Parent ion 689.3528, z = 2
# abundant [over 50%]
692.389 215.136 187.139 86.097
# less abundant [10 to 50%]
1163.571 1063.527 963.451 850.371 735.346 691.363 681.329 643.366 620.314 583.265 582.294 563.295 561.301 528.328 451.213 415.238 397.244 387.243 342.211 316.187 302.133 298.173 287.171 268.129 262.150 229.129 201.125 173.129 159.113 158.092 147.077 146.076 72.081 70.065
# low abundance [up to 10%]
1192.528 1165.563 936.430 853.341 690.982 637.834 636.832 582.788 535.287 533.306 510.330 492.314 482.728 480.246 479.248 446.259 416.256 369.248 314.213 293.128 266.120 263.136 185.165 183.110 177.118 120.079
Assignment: TITVIDN[Deamidated]GIGMSR (almost certain)
Modified residues: deamidation on N7
Calculated mass: 1376.6970 Da
Precursor error: -4.3 ppm
Explained intensity: 38%
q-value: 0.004
Protein's organism: Methylotuvimicrobium alcaliphilum
Peak identities: Imm-V 72.08; Imm-L/I 86.10; y1-NH3 158.09; b2 215.14; y2 262.15; b3-H2O 298.17; b3 316.19; b4-H2O 397.24; b5-H2O 510.33; y5 563.30; y11^2 582.29; y6 620.31; b6 643.37; y7 735.35; y8 850.37; y9 963.45; y11 1163.57

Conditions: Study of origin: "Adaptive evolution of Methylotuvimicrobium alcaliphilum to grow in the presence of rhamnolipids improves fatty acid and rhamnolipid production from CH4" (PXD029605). The sample was taken from Methylotuvimicrobium alcaliphilum 20Z. Digested with trypsin. The measurements were made on 6550 iFunnel Q-TOF LC/MS.